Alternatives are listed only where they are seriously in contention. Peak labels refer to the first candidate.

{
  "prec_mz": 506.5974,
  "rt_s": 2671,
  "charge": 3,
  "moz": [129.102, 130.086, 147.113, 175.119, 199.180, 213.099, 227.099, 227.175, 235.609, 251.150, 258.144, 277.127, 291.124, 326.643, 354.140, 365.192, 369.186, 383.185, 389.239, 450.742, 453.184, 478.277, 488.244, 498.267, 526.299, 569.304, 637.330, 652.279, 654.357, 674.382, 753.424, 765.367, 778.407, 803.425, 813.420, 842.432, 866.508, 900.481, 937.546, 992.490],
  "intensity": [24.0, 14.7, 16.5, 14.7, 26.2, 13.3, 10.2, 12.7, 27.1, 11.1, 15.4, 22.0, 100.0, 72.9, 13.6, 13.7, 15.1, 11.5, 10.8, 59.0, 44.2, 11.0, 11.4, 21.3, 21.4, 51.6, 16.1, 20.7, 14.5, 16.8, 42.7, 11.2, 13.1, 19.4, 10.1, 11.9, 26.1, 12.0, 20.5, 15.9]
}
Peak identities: 147.113 -> y1; 389.239 -> y3; 526.299 -> y4; 654.357 -> y5; 753.424 -> y6; 866.508 -> y7; 937.546 -> y8; 291.124 -> b5²⁺; 652.279 -> b6; 326.643 -> b6²⁺; 765.367 -> b7; 383.185 -> b7²⁺; 992.490 -> b9; 129.102 -> y1-H2O; 130.086 -> y1-NH3; 258.144 -> y2-H2O; 637.330 -> y5-NH3; 251.150 -> internal-HL; 354.140 -> internal-SEH; 365.192 -> internal-VQH; 478.277 -> internal-IVQH
Top hit: (+42.01)-GSEHQAIVQHLEK - 90%
Modified residues: acetylation on the N-terminus
Molecular formula: C65H104N20O22
Calculated mass: 1516.7634 Da
Intensity explained: 55%
Protein match: Protein RRP5 homolog (PDCD11, Q14690)
Protein positions: 925-937

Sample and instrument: Organism: Homo sapiens. The sample: run type: fraction series; strain: HEK293; material: cells; dose: 250 µg peptide; fraction: 05. The enzyme used for digestion was trypsin. The data were collected using HCD fragmentation.